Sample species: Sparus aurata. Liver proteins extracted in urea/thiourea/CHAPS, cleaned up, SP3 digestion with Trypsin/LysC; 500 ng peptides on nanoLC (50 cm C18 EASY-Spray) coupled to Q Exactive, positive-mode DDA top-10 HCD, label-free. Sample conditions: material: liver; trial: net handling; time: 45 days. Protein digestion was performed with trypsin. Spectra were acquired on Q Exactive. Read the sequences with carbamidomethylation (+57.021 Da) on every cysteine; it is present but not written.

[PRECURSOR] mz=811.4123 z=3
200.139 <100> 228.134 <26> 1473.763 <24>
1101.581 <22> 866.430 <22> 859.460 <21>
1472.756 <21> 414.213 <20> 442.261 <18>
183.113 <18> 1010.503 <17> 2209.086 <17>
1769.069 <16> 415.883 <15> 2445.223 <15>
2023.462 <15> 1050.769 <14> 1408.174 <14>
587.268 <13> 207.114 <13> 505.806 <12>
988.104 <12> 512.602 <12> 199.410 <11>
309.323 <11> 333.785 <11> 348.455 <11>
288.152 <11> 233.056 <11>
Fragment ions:
mz,ion
859.460,y6
1101.581,y8
1472.756,y12
866.430,y14^2
228.134,b2
414.213,b3
200.139,a2
1473.763,y12 isotope
Matches:
1) NLWSTVMQGSQVLERPSWWK	0.90
Molecular formula: C111H166N30O30S | Precursor mass error: +1.8 ppm | Intensity explained: 47% | Order taken from the database: N1-L2, S4-V6, M7-Q8, G9-V12, L13-E14, R15-K20